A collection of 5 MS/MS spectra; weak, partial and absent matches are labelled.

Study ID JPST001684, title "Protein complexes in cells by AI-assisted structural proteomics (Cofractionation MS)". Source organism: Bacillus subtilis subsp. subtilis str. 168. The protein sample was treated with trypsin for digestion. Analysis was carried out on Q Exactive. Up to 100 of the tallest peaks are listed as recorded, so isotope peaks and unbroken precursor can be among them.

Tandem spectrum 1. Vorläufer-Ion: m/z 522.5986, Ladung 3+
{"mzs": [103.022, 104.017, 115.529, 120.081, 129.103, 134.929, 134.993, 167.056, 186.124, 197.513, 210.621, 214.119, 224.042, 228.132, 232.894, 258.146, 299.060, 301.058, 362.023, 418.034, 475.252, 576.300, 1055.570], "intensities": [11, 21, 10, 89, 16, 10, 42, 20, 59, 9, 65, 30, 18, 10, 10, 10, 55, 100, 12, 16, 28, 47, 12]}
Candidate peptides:
  NVINSSDFLTAEQK | 0.60
Neutral mass: 1564.774 Da
Peak labels: imm(F) at 120.081, y1-H2O at 129.103, a2 at 186.124, b2 at 214.119, y2-NH3 at 258.146, y4 at 475.252, y5 at 576.300

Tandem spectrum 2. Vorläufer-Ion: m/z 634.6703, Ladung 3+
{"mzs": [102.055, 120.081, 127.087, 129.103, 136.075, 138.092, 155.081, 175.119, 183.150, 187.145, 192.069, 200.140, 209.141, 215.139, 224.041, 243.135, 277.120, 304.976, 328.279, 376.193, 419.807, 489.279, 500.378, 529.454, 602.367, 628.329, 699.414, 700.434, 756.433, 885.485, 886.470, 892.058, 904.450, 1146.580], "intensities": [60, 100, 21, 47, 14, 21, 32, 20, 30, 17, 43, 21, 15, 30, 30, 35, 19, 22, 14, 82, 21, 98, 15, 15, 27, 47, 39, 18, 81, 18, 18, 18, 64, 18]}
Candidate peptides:
  KQELEFELEGPIISNR | 0.99
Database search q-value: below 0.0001; Neutral mass: 1900.989 Da
Peak labels: imm(E) at 102.055, b2-H2O^2 at 120.081, internal GP-CO at 127.087, internal GP at 155.081, y1 at 175.119, internal EL-CO at 215.139, internal EL at 243.135, internal EF at 277.120, y3 at 376.193, y4 at 489.279, y5 at 602.367, b5 at 628.329, y6 at 699.414, y7 at 756.433, y8 at 885.485, b7 at 904.450, b9 at 1146.580

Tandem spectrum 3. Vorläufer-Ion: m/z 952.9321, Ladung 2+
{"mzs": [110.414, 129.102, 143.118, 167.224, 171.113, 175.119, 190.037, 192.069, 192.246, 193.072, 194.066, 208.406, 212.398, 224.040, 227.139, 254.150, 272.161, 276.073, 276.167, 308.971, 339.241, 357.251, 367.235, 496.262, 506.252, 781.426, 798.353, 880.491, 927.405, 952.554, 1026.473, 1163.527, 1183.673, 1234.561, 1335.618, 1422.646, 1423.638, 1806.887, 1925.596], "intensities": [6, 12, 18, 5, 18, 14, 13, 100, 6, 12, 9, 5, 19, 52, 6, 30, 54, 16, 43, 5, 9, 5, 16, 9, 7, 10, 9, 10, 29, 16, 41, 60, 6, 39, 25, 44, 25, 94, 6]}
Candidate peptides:
  KYYDNNKKHYDC[+71.0371]DK | 0.60
Neutral mass: 1903.850 Da
Peak labels: y1-H2O at 129.102, b6 at 798.353, y10 at 1335.618

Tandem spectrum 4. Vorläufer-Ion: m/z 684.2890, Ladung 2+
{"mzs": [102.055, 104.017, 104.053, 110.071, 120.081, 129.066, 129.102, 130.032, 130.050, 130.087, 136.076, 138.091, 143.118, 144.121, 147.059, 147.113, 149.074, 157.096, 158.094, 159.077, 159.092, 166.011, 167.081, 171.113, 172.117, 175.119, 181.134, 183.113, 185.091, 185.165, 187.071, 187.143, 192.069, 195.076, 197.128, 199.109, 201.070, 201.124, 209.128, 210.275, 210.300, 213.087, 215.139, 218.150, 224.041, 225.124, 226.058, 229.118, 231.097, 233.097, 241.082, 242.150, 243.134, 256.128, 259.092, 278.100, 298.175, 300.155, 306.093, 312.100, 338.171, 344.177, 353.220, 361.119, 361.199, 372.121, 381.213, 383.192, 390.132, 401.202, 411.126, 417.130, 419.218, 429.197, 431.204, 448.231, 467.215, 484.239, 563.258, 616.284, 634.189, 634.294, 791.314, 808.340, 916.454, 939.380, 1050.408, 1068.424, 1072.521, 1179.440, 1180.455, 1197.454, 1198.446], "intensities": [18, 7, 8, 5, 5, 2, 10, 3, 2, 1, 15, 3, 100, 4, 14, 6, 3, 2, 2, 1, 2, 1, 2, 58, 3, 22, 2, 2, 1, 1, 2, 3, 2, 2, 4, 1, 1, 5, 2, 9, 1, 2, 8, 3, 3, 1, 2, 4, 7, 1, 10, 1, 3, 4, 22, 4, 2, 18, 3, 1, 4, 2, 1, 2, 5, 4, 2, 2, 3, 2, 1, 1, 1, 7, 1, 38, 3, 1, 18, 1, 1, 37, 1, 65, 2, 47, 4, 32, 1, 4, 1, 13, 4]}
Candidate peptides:
  GLEEMC[+71.0371]ADSWR | 0.90
Neutral mass: 1366.563 Da
Peak labels: imm(E) at 102.055, imm(M) at 104.053, a2 at 143.118, a2 M+1 at 144.121, y1-NH3 at 158.094, internal AD-CO at 159.077, imm(W) at 159.092, b2 at 171.113, b2 M+1 at 172.117, y1 at 175.119, internal AD at 187.071, internal LE-CO at 215.139, internal LE-H2O at 225.124, internal EE-CO at 231.097, internal EE-H2O at 241.082, internal LE at 243.134, internal EE at 259.092, internal MC[+71.0371]-CO at 278.100, b3 at 300.155, internal MC[+71.0371] at 306.093, internal C[+71.0371]AD at 361.119, y2 at 361.199, internal EEM-H2O at 372.121, internal EEM at 390.132, a4 at 401.202, b4 at 429.197, y3-NH3 at 431.204, y3 at 448.231, y4 at 563.258, y5-H2O at 616.284, y5 at 634.294, y6-NH3 at 791.314, y6 at 808.340, y7 at 939.380, y8-H2O at 1050.408, y8 at 1068.424

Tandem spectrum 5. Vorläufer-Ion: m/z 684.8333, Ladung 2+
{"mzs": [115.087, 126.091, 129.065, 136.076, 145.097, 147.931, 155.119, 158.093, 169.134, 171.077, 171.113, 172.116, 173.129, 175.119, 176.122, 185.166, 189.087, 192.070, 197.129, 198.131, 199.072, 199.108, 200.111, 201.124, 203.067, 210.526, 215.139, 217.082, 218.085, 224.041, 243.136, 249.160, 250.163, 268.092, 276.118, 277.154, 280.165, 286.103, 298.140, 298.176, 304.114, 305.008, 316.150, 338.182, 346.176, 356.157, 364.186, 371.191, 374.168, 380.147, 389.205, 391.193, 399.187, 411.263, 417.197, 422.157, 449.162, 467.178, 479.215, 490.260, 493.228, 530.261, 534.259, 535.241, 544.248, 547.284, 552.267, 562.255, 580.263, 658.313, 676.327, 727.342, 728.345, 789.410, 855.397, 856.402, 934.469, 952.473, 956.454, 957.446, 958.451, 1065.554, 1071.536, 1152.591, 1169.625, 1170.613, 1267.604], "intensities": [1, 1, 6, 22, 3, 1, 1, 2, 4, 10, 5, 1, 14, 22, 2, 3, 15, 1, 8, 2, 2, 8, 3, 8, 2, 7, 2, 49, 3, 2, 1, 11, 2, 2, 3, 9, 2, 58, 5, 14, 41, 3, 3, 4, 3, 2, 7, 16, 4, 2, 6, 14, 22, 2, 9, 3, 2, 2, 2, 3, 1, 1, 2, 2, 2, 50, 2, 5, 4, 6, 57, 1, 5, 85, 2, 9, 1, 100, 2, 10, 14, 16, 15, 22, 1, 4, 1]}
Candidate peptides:
  TDSLYIEGVSER | 0.99
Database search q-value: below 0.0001; Neutral mass: 1367.652 Da
Peak labels: imm(Y) at 136.076, y1-NH3 at 158.093, internal SL-CO at 173.129, y1 at 175.119, y1 M+1 at 176.122, a2 at 189.087, b2-H2O at 199.072, internal SL at 201.124, internal DS at 203.067, internal IE-CO at 215.139, b2 at 217.082, b2 M+1 at 218.085, internal IE at 243.136, internal LY-CO at 249.160, internal LY-CO M+1 at 250.163, a3 at 276.118, internal LY at 277.154, b3-H2O at 286.103, internal DSL-H2O at 298.140, b3 at 304.114, internal DSL at 316.150, internal SLY-H2O at 346.176, internal SLY at 364.186, y3-NH3 at 374.168, a4 at 389.205, y3 at 391.193, b4-H2O at 399.187, b4 at 417.197, internal DSLY at 479.215, y4 at 490.260, y5-NH3 at 530.261, y5 at 547.284, a5 at 552.267, b5-H2O at 562.255, b5 at 580.263, y6-H2O at 658.313, y6 at 676.327, y7 at 789.410, y8-H2O at 934.469, y8 at 952.473, y9 at 1065.554, y10 at 1152.591